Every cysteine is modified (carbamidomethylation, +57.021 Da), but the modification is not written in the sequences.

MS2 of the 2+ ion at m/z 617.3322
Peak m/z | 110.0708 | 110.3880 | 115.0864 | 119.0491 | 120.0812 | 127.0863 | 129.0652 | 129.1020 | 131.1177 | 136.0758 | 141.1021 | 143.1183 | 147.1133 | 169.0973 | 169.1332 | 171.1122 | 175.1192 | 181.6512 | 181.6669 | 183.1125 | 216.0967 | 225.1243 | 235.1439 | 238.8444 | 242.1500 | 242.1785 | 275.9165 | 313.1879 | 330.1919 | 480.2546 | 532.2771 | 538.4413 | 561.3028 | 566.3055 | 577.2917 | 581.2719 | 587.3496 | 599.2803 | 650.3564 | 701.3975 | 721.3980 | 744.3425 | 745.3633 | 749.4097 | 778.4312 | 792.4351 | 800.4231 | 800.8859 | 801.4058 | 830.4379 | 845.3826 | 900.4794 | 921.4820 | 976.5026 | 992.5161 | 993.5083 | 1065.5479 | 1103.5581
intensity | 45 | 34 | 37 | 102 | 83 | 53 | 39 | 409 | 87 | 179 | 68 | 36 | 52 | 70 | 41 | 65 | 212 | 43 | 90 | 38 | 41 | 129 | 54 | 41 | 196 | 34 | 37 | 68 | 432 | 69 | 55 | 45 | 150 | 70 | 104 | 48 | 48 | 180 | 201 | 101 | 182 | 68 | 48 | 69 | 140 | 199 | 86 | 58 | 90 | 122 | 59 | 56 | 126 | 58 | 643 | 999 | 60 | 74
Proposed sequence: LQAEAAGIAYAR
P(correct): 99%
Modifications: none
Chemical formula: C54H88N16O17
Monoisotopic mass: 1232.6513 Da
Error: -1.2 ppm
Share of listed intensity explained: 32%
Cleavages seen: 7 of 11
Species: Mycobacterium tuberculosis
Measured neutral mass: 1232.650 Da
Order taken from the database: L1-Q2, G7-I8, A9-A11
Fragment matches: 175.1192 y1, 480.2546 y4, 650.3564 y6, 721.3980 y7, 792.4351 y8, 921.4820 y9, 992.5161 y10, 242.1500 b2, 313.1879 b3, 1103.5581 y11-NH3, 225.1243 b2-NH3, 136.0758 immonium Y

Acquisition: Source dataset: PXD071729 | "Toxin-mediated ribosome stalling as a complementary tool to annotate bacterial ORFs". Sample species: Mycobacterium tuberculosis H37Rv. Proteins were cut into peptides with trypsin. Acquired on Orbitrap Eclipse.